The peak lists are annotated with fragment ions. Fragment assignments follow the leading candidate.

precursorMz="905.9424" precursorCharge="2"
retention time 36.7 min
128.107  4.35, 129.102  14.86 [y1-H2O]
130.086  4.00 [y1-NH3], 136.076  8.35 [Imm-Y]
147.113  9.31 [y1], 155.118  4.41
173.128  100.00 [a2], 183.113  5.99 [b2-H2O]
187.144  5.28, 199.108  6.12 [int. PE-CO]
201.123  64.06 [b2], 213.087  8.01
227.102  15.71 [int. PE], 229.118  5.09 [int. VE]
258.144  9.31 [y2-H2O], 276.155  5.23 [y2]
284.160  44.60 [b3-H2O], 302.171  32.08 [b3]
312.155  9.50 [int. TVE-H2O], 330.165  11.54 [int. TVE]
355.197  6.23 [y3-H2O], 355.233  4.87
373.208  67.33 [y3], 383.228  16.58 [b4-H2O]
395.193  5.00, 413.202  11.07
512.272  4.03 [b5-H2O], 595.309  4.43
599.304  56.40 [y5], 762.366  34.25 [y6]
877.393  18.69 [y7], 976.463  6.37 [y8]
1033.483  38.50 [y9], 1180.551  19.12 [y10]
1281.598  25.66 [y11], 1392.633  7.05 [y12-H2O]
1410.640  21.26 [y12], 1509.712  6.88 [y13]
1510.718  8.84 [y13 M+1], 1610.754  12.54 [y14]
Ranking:
1. TVTVETFGVDYPEPEK | confident
PTMs: none
Elemental formula: C82H123N17O29
Mass error: +1.6 ppm
Explained intensity: 94%
Bond coverage: 13 of 15
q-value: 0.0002
Protein: Peptidyl-prolyl cis-trans isomerase (ppiB, C7G6M5)
Position in protein: 156-171
Neutral mass: 1809.870 Da
Residues whose order the peaks leave open: T1-V2, P12-E13

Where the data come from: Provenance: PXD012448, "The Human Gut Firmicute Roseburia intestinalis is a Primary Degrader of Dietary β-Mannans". Organism of origin: Roseburia intestinalis L1-82. Sample details: strain: L1-82; genome: PRJNA30005; medium: YCFA with 0.5% acetylated galactoglucomannan; time: mid-exponential phase. The peptides result from digestion with trypsin. Instrument: Q Exactive (fragmentation by HCD).